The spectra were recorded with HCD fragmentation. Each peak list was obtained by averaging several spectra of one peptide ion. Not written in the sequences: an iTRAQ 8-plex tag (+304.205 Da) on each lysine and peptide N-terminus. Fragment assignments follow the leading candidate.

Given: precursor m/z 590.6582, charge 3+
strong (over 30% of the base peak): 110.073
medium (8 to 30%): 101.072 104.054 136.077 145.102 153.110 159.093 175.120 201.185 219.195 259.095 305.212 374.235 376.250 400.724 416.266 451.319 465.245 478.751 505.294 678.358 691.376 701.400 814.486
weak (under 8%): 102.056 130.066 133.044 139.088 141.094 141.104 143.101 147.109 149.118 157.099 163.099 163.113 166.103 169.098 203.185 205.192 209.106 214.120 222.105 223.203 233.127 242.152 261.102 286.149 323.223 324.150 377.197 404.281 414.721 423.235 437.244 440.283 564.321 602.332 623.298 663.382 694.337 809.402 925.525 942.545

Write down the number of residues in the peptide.
Number of residues: 12.

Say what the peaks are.
imm. Q	101.072
imm. E	102.056
imm. H	110.073
imm. W	159.093
y1	175.120
int(QL)	242.152
y2-NH3	286.149
whole tag	305.212
int(WH)	324.150
b1	376.250
b4++	414.721
y3	416.266
b5++	478.751
b2	505.294
y5	602.332
a3	663.382
b3	691.376
y6	701.400
y7	814.486
y8-NH3	925.525
y8	942.545

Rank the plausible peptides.
AEWHQLVADLQR
Confidence in the match: 0.99
Next best: n/a

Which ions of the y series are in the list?
y1, y3, y5, y6, y7 and y8.

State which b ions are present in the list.
b1, b2, b3, b4 and b5.

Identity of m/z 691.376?
The signal at m/z 691.376 corresponds to b3, namely the first 3 residues (AEW), charge 1+.

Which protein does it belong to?
Acetolactate synthase isozyme 1 large subunit (ilvB, P08142), residues 344 to 355.